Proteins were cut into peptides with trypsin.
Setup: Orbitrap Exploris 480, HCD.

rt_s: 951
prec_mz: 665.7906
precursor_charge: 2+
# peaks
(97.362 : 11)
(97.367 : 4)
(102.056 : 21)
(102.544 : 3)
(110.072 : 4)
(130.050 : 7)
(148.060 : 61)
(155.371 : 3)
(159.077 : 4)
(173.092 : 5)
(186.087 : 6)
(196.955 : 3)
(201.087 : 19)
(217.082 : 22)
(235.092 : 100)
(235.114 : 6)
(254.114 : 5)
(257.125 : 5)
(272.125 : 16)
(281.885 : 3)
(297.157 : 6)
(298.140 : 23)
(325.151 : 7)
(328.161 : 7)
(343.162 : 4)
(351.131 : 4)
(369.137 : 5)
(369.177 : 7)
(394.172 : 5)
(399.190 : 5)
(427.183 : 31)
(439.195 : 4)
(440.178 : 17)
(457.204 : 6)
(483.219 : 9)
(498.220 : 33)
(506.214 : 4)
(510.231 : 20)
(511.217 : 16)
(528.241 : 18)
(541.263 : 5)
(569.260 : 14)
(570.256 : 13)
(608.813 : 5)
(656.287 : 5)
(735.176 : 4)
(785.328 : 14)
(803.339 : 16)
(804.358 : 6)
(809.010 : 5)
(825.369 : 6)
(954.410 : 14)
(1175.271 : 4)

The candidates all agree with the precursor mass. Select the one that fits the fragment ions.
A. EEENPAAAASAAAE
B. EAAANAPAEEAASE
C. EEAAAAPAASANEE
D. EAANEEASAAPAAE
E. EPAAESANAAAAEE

The answer is EAAANAPAEEAASE, option B.

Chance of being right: 99%
Fragment matches: 102.056 -> a1; 130.050 -> y1-18; 148.060 -> y1; 159.077 -> internal-AS; 173.092 -> a2; 186.087 -> internal-AN; 201.087 -> b2; 217.082 -> y2-18; 235.092 -> y2; 254.114 -> b3-18; 257.125 -> internal-AAN; 272.125 -> b3; 298.140 -> internal-PAE; 325.151 -> b4-18; 328.161 -> internal-AAAN; 343.162 -> b4; 369.177 -> internal-APAE; 427.183 -> internal-PAEE; 439.195 -> b5-18; 440.178 -> b5-17; 457.204 -> b5; 498.220 -> internal-PAEEA; 506.214 -> y5; 510.231 -> b6-18; 511.217 -> b6-17; 528.241 -> b6; 569.260 -> internal-PAEEAA; 785.328 -> y8-18; 803.339 -> y8; 825.369 -> b9; 954.410 -> b10